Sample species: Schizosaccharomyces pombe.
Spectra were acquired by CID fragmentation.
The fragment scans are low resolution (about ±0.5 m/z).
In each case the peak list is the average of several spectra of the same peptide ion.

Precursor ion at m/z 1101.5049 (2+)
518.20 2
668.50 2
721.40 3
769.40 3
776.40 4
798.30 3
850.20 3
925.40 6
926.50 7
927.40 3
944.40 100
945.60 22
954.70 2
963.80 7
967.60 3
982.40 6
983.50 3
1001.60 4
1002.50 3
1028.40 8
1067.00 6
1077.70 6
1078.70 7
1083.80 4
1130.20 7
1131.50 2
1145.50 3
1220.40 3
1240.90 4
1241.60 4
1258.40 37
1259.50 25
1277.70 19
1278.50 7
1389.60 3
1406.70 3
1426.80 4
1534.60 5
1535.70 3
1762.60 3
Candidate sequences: {"YIYEVEQGLYPAEEHSFQ": 0.98}
Modifications: none | Backbone bonds with an ion: 8 of 17 | From protein: Probable 3-methyl-2-oxobutanoate hydroxymethyltransferase (SPAC5H10.09c, Q09672) | Location: 250-267 | Order not shown by the fragments: Y1-Y3, E4-V5, E6-Q7, L9-Y10, P11-A12, H15-F17
Peaks accounted for:
y4: 518.20
y6: 776.40
y8: 944.40
y10: 1220.40
y11: 1277.70
y13: 1534.60
y15: 1762.60
b5: 668.50
b7: 925.40
b8: 982.40
b10: 1258.40
b12: 1426.80
b17(2+): 1028.40
y8-18: 926.50
b10-17: 1241.60
a6: 769.40
y8 isotope: 945.60
b8 isotope: 983.50
b10 isotope: 1259.50
y11 isotope: 1278.50
y13 isotope: 1535.70